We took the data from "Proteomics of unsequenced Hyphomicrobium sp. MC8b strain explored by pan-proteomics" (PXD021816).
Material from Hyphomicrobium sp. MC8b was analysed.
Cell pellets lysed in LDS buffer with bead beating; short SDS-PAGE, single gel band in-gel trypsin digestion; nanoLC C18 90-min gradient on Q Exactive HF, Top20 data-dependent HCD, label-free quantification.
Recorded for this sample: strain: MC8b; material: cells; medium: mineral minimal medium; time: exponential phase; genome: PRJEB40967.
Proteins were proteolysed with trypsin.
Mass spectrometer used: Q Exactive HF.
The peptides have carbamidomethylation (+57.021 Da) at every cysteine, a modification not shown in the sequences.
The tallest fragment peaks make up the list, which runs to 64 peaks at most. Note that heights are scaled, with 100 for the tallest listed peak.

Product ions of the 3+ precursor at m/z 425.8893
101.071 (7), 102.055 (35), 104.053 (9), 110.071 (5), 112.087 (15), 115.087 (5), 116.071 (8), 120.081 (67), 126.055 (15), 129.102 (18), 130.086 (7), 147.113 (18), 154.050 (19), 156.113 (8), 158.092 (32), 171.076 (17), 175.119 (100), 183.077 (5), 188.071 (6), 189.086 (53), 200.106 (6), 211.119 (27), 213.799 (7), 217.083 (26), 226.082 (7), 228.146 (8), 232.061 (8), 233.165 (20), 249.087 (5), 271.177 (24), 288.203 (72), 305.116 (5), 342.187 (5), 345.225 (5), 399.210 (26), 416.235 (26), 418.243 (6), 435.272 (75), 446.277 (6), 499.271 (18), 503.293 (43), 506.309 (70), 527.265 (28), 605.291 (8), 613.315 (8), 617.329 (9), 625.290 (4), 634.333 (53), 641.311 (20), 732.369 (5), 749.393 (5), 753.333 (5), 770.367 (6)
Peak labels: 101.071: immonium Q, 102.055: immonium E, 112.087: immonium R-NH3, 120.081: immonium F, 158.092: y1-NH3, 175.119: y1, 200.106: b4(2+), 211.119: b2-NH3, 228.146: b2, 271.177: y2-NH3, 288.203: y2, 342.187: b3, 399.210: b4, 418.243: y3-NH3, 435.272: y3, 499.271: a5, 506.309: y4, 527.265: b5, 613.315: a6, 641.311: b6, 732.369: y6-NH3, 749.393: y6, 753.333: b7-NH3
ID: ARNGQNEAFLR
Certainty: secure
Other candidates: -
Theoretical neutral mass: 1274.6480 Da | Precursor mass error: -1.5 ppm | Bonds covered: 9 of 10 | Protein match: 2-oxoglutarate dehydrogenase E1 component (SAMN04488557_3219, A0A1I7NSH7) | Protein positions: 2-12